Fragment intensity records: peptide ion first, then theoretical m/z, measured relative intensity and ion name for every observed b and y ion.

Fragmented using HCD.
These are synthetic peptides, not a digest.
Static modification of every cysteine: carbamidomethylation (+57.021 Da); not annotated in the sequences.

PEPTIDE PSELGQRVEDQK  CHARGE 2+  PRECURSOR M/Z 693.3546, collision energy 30
(1111.538, 100%) = b10
(275.171, 50%) = y2
(959.490, 27%) = y8
(644.828, 21%) = y11 2+
(314.135, 18%) = b3
(996.511, 16%) = b9
(147.113, 14%) = y1
(620.302, 13%) = b11 2+
(1288.649, 12%) = y11
(185.092, 11%) = b2
(1072.575, 11%) = y9
(1239.596, 11%) = b11
(390.198, 10%) = y3
(1201.617, 10%) = y10
(536.791, 8%) = y9 2+
(556.273, 8%) = b10 2+
(427.219, 4%) = b4
(601.312, 4%) = y10 2+
(867.468, 4%) = b8
(519.241, 3%) = y4
(768.400, 3%) = b7
(774.410, 3%) = y6

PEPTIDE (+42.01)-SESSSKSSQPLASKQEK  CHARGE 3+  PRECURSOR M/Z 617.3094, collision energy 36
(690.378, 100%) = y6
(900.515, 78%) = y8
(450.761, 51%) = y8 2+
(619.341, 47%) = y5
(130.050, 39%) = b1
(950.406, 29%) = b9
(404.214, 26%) = y3
(803.462, 24%) = y7
(796.418, 18%) = y15 2+
(532.309, 16%) = y4
(147.113, 14%) = y1
(346.124, 14%) = b3
(822.348, 14%) = b8
(259.092, 12%) = b2
(735.316, 10%) = b7
(752.902, 10%) = y14 2+
(709.386, 9%) = y13 2+
(276.155, 8%) = y2
(345.693, 7%) = y6 2+
(665.870, 7%) = y12 2+
(1202.638, 6%) = y11
(787.886, 5%) = b15 2+
(402.235, 4%) = y7 2+
(411.677, 3%) = b8 2+
(433.157, 3%) = b4
(524.233, 3%) = b10 2+
(860.939, 3%) = y16 2+
(1115.605, 3%) = y10
(310.174, 2%) = y5 2+
(475.707, 2%) = b9 2+
(520.189, 2%) = b5
(601.822, 2%) = y11 2+
(648.284, 2%) = b6
(324.645, 1%) = b6 2+

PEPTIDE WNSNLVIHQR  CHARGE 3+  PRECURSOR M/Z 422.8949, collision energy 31
(553.320, 100%) = y4
(440.236, 65%) = y3
(652.389, 51%) = y5
(303.178, 22%) = y2
(175.119, 18%) = y1
(220.622, 15%) = y3 2+
(765.473, 15%) = y6
(277.164, 11%) = y4 2+
(879.516, 10%) = y7
(483.778, 7%) = y8 2+
(326.698, 6%) = y5 2+
(383.240, 5%) = y6 2+
(540.799, 5%) = y9 2+
(301.130, 4%) = b2
(388.162, 2%) = b3
(615.289, 2%) = b5
(966.548, 2%) = y8
(502.204, 1%) = b4

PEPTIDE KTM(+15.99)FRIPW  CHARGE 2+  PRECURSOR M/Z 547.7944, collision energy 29
(302.150, 100%) = y2
(966.487, 84%) = y7
(865.439, 44%) = y6
(718.404, 30%) = y5
(793.439, 27%) = b6
(445.749, 19%) = b7 2+
(230.150, 12%) = b2
(483.747, 11%) = y7 2+
(571.335, 10%) = y4
(680.355, 9%) = b5
(205.097, 4%) = y1
(397.223, 4%) = b6 2+
(415.234, 4%) = y3
(340.681, 2%) = b5 2+
(377.185, 2%) = b3
(433.223, 2%) = y6 2+
(524.254, 2%) = b4

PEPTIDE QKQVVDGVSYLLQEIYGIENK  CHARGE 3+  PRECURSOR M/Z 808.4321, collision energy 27
(723.367, 100%) = y6
(1093.552, 94%) = y9
(560.304, 88%) = y5
(965.494, 82%) = y8
(836.451, 71%) = y7
(390.198, 53%) = y3
(1206.636, 53%) = y10
(261.156, 41%) = y2
(609.330, 29%) = b11 2+
(1104.568, 29%) = b10
(794.422, 24%) = b14 2+
(1217.652, 24%) = b11
(1319.721, 18%) = y11
(147.113, 12%) = y1
(471.256, 12%) = b9 2+
(484.288, 12%) = b4
(552.788, 12%) = b10 2+
(729.901, 12%) = b13 2+
(755.405, 12%) = b7
(785.412, 12%) = y13 2+
(854.473, 12%) = b8
(941.505, 12%) = b9
(1330.737, 12%) = b12
(385.219, 6%) = b3
(503.282, 6%) = y4
(583.356, 6%) = b5
(850.965, 6%) = b15 2+

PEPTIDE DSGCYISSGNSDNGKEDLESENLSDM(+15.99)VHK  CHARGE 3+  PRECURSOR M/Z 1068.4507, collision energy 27
(1254.543, 100%) = y23 2+
(1311.085, 35%) = y24 2+
(583.182, 29%) = b5
(1211.027, 27%) = y22 2+
(1167.511, 24%) = y21 2+
(696.266, 22%) = b6
(1392.617, 19%) = y25 2+
(420.118, 18%) = b4
(732.334, 15%) = y6
(1175.536, 12%) = y10
(959.461, 11%) = y8
(980.949, 10%) = y17 2+
(530.276, 9%) = y4
(284.172, 8%) = y2
(783.298, 8%) = b7
(1304.579, 7%) = y11
(588.272, 6%) = y10 2+
(845.419, 6%) = y7
(923.928, 6%) = y16 2+
(1088.504, 6%) = y9
(1139.000, 6%) = y20 2+
(1236.509, 6%) = b23 2+
(709.335, 4%) = y12 2+
(1038.463, 4%) = y18 2+
(1081.979, 4%) = y19 2+
(147.113, 3%) = y1
(645.302, 3%) = y5
(652.793, 3%) = y11 2+
(1014.908, 3%) = b19 2+
(1532.690, 3%) = y13
(203.066, 2%) = b2
(383.240, 2%) = y3
(766.849, 2%) = y13 2+
(831.370, 2%) = y14 2+
(870.330, 2%) = b8
(893.845, 2%) = b17 2+
(1417.663, 2%) = y12
(1661.732, 2%) = y14
(950.387, 1%) = b18 2+
(1058.424, 1%) = b20 2+
(1122.945, 1%) = b21 2+
(1472.632, 1%) = y26 2+
(1542.613, 1%) = b15
(1671.655, 1%) = b16

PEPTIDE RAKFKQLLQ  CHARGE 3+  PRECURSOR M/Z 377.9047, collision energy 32
(147.076, 100%) = y1
(436.777, 92%) = b7 2+
(380.235, 36%) = b6 2+
(493.319, 35%) = b8 2+
(631.404, 24%) = b5
(316.206, 20%) = b5 2+
(356.240, 12%) = b3
(759.462, 12%) = b6
(503.309, 11%) = b4
(872.547, 11%) = b7
(260.160, 8%) = y2
(228.146, 6%) = b2
(252.158, 3%) = b4 2+

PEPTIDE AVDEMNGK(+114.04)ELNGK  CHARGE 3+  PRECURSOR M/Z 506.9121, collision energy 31
(859.463, 100%) = y7
(171.113, 98%) = b2
(560.304, 98%) = y5
(973.506, 89%) = y8
(674.812, 87%) = y11 2+
(318.177, 76%) = y3
(204.134, 62%) = y2
(552.777, 61%) = y9 2+
(431.261, 55%) = y4
(1104.547, 32%) = y9
(802.442, 31%) = y6
(147.113, 27%) = y1
(617.298, 26%) = y10 2+
(487.257, 24%) = y8 2+
(430.235, 16%) = y7 2+
(286.140, 14%) = b3
(724.346, 11%) = y12 2+
(401.725, 8%) = y6 2+
(415.182, 6%) = b4
(658.301, 6%) = b11 2+

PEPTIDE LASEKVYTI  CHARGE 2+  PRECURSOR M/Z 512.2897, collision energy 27
(839.451, 100%) = y7
(185.128, 87%) = b2
(132.102, 35%) = y1
(233.150, 35%) = y2
(910.488, 35%) = y8
(892.477, 29%) = b8
(791.430, 20%) = b7
(623.376, 13%) = y5
(628.366, 12%) = b6
(446.742, 10%) = b8 2+
(752.419, 10%) = y6
(272.160, 6%) = b3
(396.213, 4%) = y3
(420.229, 4%) = y7 2+
(529.298, 4%) = b5
(401.203, 3%) = b4
(495.281, 1%) = y4

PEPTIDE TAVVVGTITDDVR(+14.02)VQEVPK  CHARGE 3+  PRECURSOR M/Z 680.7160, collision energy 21
(785.925, 100%) = y14 2+
(835.460, 81%) = y15 2+
(884.994, 65%) = y16 2+
(272.160, 30%) = b3
(371.229, 28%) = b4
(934.528, 26%) = y17 2+
(470.297, 19%) = b5
(173.092, 18%) = b2
(757.415, 15%) = y13 2+
(650.349, 7%) = y11 2+
(343.234, 6%) = y3
(706.891, 6%) = y12 2+
(527.319, 4%) = b6
(244.166, 3%) = y2
(600.335, 2%) = y5
(484.798, 1%) = y8 2+
(599.825, 1%) = y10 2+